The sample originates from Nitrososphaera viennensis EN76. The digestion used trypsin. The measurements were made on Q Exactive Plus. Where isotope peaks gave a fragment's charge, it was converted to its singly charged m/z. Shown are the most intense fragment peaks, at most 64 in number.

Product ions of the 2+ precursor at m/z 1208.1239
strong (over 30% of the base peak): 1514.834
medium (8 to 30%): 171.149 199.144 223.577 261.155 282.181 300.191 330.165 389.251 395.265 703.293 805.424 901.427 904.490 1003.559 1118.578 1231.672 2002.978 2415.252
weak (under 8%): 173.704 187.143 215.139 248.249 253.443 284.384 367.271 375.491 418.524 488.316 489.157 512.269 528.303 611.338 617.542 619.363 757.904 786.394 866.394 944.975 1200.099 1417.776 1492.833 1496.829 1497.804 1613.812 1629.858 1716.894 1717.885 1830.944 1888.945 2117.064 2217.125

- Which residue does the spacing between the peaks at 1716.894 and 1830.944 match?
  The distance between the peaks is 114.050, which fits the residue mass of asparagine (N), 114.043.

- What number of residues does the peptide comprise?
  It has 23 residues.

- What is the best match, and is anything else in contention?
  VVTIDGNSDPSVLDVVGEMVKNK
Confidence: firm

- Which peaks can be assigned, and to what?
  171.15 a(2), 187.14 TI-CO internal, 199.14 b(2), 215.14 TI internal, 261.16 y(2), 282.18 b(3)-H2O, 300.19 b(3), 330.17 TID internal, 389.25 y(3), 395.27 b(4)-H2O, 488.32 y(4), 512.27 PSVLD internal, 528.30 b(5), 611.34 PSVLDV internal, 619.36 y(5), 757.90 y(14)^2+, 786.39 b(8), 805.42 y(7), 901.43 b(9), 904.49 y(8), 1003.56 y(9), 1118.58 y(10), 1231.67 y(11), 1417.78 y(13), 1496.83 y(14)-H2O, 1497.80 y(14)-NH3, 1514.83 y(14), 1629.86 y(15), 1716.89 y(16), 1717.89 y(16) isotope, 1830.94 y(17), 2002.98 y(19), 2217.13 y(21), 2415.25 prec